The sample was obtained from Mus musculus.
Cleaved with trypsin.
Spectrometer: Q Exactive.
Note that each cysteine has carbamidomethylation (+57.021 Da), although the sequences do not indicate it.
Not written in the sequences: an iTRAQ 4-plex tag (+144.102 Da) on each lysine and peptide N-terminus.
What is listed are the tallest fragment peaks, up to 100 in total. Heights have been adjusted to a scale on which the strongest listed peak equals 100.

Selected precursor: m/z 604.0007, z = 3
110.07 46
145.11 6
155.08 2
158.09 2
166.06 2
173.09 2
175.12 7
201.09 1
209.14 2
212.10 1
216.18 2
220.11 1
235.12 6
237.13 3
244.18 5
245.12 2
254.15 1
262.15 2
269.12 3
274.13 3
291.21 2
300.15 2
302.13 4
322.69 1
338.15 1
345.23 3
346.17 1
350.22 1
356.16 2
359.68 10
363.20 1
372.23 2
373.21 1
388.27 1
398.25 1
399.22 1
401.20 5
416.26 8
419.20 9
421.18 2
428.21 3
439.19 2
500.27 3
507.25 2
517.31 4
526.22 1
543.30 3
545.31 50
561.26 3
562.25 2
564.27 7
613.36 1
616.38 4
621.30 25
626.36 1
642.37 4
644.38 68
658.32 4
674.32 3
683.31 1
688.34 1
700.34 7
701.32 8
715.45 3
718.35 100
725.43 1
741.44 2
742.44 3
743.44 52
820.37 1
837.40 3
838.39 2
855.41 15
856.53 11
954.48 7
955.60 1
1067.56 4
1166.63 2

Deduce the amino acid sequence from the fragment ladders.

At charge 3+, a precursor m/z of 604.0007 gives a neutral mass of 1808.980 Da.

The y ladder begins at 19.018 (water plus a proton) and is read from the C-terminus:
y1 175.12: +156.10 = R
y2 262.15: +87.03 = S
y3 363.20: +101.05 = T
y5 507.25: +144.05 = a gap consistent with G + S
y6 564.27: +57.02 = G
y7 621.30: +57.03 = G
y8 718.35: +97.05 = P
y9 855.41: +137.06 = H
y10 954.48: +99.07 = V
y11 1067.56: +113.08 = L/I
y12 1166.63: +99.07 = V
From the last y ion to the intact peptide (MH+): 643.36 = a stretch of undetermined residues

The b ions, taken from the N-terminus, build up from a proton (1.007):
b1 244.18: +243.17 = V with the terminal +144.10
b2 345.23: +101.05 = T
b3 416.26: +71.03 = A
b4 545.31: +129.05 = E
b5 644.38: +99.07 = V
b6 743.44: +99.06 = V
b7 856.53: +113.09 = L/I
b8 955.60: +99.07 = V

What the steps support is VTAEVVLVHPGG(144.05 Da)TSR; they leave the rest open. L stands for leucine or isoleucine, which have the same mass.

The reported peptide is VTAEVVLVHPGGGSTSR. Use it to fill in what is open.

The gap of 144.05 is GS, calculated 144.053.
Whole peptide: calculated 1808.987 Da, measured 1808.980.

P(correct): 99%
Fragment ions: [(718.35, "y8"), (644.38, "b5"), (743.44, "b6"), (545.31, "b4"), (110.07, "imm(H)"), (621.30, "y7"), (855.41, "y9"), (856.53, "b7"), (359.68, "y8^2"), (419.20, "y9-H2O^2"), (701.32, "y8-NH3"), (416.26, "b3"), (175.12, "y1"), (564.27, "y6"), (700.34, "y8-H2O"), (954.48, "y10"), (145.11, "intact tag"), (235.12, "HP internal"), (244.18, "b1"), (401.20, "TAEV internal"), (1067.56, "y11"), (302.13, "TAE internal"), (517.31, "a4"), (616.38, "a5"), (345.23, "b2"), (274.13, "y6-NH3^2"), (837.40, "y9-H2O"), (237.13, "VH internal"), (269.12, "PGGG internal"), (428.21, "y9^2"), (715.45, "a6"), (216.18, "a1"), (1166.63, "y12"), (356.16, "PGGGS internal"), (173.09, "TA internal"), (158.09, "y1-NH3"), (209.14, "VH-CO internal"), (300.15, "AEV internal"), (245.12, "y2-NH3"), (155.08, "PG internal"), (838.39, "y9-NH3"), (262.15, "y2"), (507.25, "y5"), (725.43, "b6-H2O"), (398.25, "b3-H2O"), (626.36, "b5-H2O"), (350.22, "LVH internal"), (201.09, "AE internal"), (388.27, "a3"), (212.10, "PGG internal"), (399.22, "AEVV internal"), (346.17, "y3-NH3"), (955.60, "b8"), (363.20, "y3")]